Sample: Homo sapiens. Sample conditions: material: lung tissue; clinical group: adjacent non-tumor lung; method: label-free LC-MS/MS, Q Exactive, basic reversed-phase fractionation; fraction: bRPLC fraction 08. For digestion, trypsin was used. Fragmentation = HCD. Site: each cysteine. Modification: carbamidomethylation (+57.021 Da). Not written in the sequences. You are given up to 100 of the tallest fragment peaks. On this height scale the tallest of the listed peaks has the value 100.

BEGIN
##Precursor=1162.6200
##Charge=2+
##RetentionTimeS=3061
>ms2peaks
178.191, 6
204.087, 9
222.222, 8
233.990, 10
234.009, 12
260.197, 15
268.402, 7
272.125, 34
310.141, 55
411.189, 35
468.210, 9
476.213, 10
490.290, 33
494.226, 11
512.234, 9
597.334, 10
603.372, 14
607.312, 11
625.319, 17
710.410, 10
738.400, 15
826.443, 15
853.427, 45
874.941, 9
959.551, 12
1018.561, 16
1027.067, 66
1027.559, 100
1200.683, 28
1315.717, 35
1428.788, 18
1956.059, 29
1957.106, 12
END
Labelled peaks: y2 260.197, y4 490.290, y5 603.372, y8 959.551, y10 1200.683, y11 1315.717, y12 1428.788, y17 1956.059, y18²⁺ 1027.067, b2 272.125, y18-NH3²⁺ 1018.561, int(PPD) 310.141, int(PPDT) 411.189, int(PPDTT) 512.234, int(PPDTTL) 625.319, y18²⁺ iso1 1027.559
Peptide: (carb)-DLPPDTTLLDLQNNKITEIK
Confidence: good
Also possible: none
Modified residues: carbamylation on the N-terminus
Molecular formula: C101H170N26O36
Calculated mass: 2323.2271 Da
Precursor mass error: -0.7 ppm
Explained intensity: 71%
Organism: Homo sapiens
Measured neutral mass: 2323.225 Da